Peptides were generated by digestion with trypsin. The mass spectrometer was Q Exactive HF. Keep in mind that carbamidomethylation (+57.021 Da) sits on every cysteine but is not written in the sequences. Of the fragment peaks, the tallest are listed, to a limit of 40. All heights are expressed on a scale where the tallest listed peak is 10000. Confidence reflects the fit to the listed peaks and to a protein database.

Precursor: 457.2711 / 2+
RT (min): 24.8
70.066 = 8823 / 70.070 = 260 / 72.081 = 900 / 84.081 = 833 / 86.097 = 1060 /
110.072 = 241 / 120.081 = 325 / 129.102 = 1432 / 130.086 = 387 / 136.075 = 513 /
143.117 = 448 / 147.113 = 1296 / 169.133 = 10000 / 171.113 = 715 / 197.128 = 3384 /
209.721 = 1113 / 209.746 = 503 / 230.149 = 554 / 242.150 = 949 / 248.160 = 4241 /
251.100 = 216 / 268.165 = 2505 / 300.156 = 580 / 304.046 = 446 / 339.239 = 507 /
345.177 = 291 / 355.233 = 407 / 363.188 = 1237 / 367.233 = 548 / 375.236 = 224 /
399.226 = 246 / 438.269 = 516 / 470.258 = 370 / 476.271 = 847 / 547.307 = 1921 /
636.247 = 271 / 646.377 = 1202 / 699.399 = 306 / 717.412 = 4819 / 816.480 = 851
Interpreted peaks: 147.113 y1, 248.160 y2, 363.188 y3, 476.271 y4, 547.307 y5, 646.377 y6, 717.412 y7, 816.480 y8, 197.128 b2, 268.165 b3, 367.233 b4, 438.269 b5, 129.102 y1-H2O, 130.086 y1-NH3, 230.149 y2-H2O, 345.177 y3-H2O, 699.399 y7-H2O, 169.133 a2, 339.239 a4, 143.117 int VA-CO, 171.113 int VA, 242.150 int AVA, 300.156 int ALD, 355.233 int AVAL, 399.226 int VALD, 70.066 immonium P, 72.081 immonium V, 84.081 immonium K-NH3, 86.097 immonium L/I
Likeliest peptide: PVAVALDTK
Confidence: good, 90%
PTMs: none; Chemical formula: C41H72N10O13; Order not shown by the fragments: none